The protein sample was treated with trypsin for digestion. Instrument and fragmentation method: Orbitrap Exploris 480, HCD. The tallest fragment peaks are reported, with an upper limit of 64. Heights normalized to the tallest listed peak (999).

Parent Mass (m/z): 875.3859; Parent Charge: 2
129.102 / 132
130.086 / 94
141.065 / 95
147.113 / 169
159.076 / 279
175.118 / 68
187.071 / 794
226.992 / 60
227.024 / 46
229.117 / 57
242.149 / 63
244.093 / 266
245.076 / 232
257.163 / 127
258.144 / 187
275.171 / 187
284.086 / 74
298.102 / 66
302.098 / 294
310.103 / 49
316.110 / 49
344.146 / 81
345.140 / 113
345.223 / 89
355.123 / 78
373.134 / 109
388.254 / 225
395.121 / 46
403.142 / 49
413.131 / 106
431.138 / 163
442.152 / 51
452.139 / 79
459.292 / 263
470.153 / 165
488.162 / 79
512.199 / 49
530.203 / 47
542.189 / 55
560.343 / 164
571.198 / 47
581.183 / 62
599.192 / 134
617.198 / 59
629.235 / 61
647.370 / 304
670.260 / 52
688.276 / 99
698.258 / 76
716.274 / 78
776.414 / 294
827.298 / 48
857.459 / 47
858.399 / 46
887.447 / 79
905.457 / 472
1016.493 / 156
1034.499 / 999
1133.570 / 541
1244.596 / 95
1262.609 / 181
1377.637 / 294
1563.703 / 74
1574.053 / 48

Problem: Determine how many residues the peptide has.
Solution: 16 residues.

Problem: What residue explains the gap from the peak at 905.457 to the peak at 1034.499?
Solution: A residue mass of 129.043, that of glutamate (E), matches the observed gap of 129.042.

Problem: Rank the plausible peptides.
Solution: GEGEDEVEEESTALQK
Conf.: confident

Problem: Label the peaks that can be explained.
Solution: [(1034.499, "y9"), (187.071, "b2"), (1133.570, "y10"), (905.457, "y8"), (647.370, "y6"), (776.414, "y7"), (1377.637, "y12"), (302.098, "int GED"), (159.076, "a2"), (244.093, "b3"), (459.292, "y4"), (245.076, "int ED"), (388.254, "y3"), (275.171, "y2"), (258.144, "y2-NH3"), (1262.609, "y11"), (147.113, "y1"), (470.153, "b5-H2O"), (560.343, "y5"), (431.138, "int EGED"), (1016.493, "y9-H2O"), (599.192, "b6-H2O"), (129.102, "y1-H2O"), (257.163, "y2-H2O"), (345.140, "a4"), (373.134, "b4"), (688.276, "a7"), (1244.596, "y11-H2O"), (130.086, "y1-NH3"), (344.146, "int DEV"), (488.162, "b5"), (887.447, "y8-H2O"), (355.123, "b4-H2O"), (716.274, "b7"), (698.258, "b7-H2O"), (1563.703, "y14"), (284.086, "int GED-H2O"), (242.149, "int LQ"), (617.198, "b6"), (229.117, "int EV"), (827.298, "b8-H2O")]

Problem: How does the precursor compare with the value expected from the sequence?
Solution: Calculated m/z: 875.3867; error: -0.9 ppm.

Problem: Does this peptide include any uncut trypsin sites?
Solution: Count: 0.